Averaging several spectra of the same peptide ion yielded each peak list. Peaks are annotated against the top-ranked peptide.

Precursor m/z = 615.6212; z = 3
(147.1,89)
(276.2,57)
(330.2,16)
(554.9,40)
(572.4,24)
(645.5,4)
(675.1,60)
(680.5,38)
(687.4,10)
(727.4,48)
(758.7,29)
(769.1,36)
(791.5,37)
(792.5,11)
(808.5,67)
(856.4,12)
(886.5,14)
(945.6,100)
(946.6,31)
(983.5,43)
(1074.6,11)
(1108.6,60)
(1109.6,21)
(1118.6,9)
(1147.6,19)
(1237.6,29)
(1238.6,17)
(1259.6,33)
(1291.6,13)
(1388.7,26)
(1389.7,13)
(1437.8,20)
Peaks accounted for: y1 147.1, y2 276.2, y5 680.5, y6 808.5, y7 945.6, y8 1108.6, y8^2 554.9, y9 1237.6, y11 1437.8, y6-17 791.5, y10-18^2 675.1, b9-18 1147.6, y6-17 13C 792.5, y7 13C 946.6, y8 13C 1109.6, y9 13C 1238.6
Proposed sequence: FYPAEEYHQQYLEK (99%)
PTMs: none; Chemical formula: C87H117N19O26; Matched intensity: 67%; Bonds covered: 8 of 13; Order not fixed by the main ion series: F1-P3, A4-E5, Q10-L12

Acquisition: Material from Zea mays was analysed. Peptides were fragmented with HCD. MS2 resolution: low (0.5 m/z tolerance).